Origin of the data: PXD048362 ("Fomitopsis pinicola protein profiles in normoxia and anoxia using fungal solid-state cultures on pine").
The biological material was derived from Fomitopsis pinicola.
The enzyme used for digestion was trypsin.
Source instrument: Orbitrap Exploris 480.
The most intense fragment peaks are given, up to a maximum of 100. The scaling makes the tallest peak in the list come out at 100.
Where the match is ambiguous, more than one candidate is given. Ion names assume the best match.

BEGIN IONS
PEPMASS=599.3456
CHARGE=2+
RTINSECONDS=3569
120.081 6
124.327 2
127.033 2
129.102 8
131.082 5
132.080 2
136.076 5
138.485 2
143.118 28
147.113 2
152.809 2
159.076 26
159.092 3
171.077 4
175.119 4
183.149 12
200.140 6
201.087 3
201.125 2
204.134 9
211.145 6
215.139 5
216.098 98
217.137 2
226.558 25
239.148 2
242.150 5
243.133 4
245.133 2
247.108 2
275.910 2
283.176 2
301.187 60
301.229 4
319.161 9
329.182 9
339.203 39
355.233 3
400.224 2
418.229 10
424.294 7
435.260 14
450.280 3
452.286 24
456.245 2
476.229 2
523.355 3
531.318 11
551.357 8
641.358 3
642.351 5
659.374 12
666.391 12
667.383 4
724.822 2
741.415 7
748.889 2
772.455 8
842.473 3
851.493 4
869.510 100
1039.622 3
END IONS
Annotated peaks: 147.11: y1 +K, 204.13: y2 +G, 319.16: y3 +D, 418.23: y4 +V, 531.32: y5 +I, 659.37: y6 +Q, 772.46: y7 +L, 869.51: y8 +P, 435.26: y8++, 1039.62: y10 +GI, 159.08: b2 +TG, 216.10: b3 +G, 329.18: b4 +I, 667.38: b7 +PLQ, 129.10: y1-H2O, 400.22: y4-H2O, 641.36: y6-H2O, 642.35: y6-NH3, 851.49: y8-H2O, 131.08: a2, 301.19: a4, 183.15: int(IP-CO), 211.15: int(IP), 242.15: int(LQ), 339.20: int(PLQ), 355.23: int(LQI), 452.29: int(IPLQ), 456.25: int(QIVD), 551.36: int(PLQIV)
Suggested sequence: TGGIPLQIVDGK (confidence 99%)
Molecular formula: C53H92N14O17; Error: +0.1 ppm; Cleavages seen: 10 of 11; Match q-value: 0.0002; Protein: Uncharacterized protein (FOMPIDRAFT_161733, S8FP49); Position in protein: 621-632; Order taken from the database: T1-G2